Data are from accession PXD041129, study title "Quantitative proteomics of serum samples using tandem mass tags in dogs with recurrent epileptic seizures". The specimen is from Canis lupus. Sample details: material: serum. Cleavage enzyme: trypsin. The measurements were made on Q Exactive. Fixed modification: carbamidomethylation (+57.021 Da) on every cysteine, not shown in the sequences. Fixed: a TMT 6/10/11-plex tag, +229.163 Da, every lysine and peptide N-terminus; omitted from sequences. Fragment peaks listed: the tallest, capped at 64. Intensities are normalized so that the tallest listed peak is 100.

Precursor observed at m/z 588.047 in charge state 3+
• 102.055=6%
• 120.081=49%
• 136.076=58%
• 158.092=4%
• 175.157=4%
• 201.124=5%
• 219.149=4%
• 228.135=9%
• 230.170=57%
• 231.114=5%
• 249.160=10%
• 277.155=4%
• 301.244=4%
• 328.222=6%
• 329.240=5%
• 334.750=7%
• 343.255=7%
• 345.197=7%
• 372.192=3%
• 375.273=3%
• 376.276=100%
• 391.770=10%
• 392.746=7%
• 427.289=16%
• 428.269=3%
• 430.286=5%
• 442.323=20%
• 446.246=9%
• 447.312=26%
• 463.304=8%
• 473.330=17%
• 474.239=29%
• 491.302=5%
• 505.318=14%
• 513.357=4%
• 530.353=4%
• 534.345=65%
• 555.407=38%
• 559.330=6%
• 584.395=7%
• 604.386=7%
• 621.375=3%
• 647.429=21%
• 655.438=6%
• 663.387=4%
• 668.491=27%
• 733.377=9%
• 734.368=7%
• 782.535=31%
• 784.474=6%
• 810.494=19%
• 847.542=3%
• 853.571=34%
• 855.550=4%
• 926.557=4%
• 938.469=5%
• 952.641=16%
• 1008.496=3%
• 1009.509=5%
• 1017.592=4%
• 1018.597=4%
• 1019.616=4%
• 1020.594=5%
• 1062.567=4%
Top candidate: LVLLNAVYLSAK, 99%
Mods: only the fixed ones | Backbone bonds with an ion: 11 of 11 | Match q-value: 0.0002 | Protein: Serpin family G member 1 (SERPING1, A0A8P0NZC4) | Residues: 415-426 | Precursor neutral mass: 1761.119 Da | Order not fixed by the main ion series: none
Fragment matches: 376.276 y1, 534.345 y3, 136.076 imm(Y), 230.170 whole tag, 555.407 b3, 853.571 b6, 782.535 b5, 668.491 b4, 447.312 y2, 647.429 y4, 442.323 b2, 810.494 y5, 952.641 b7, 249.160 int(YL-CO), 228.135 int(LN), 343.255 b1, 430.286 y2-NH3, 201.124 int(LS), 277.155 int(YL)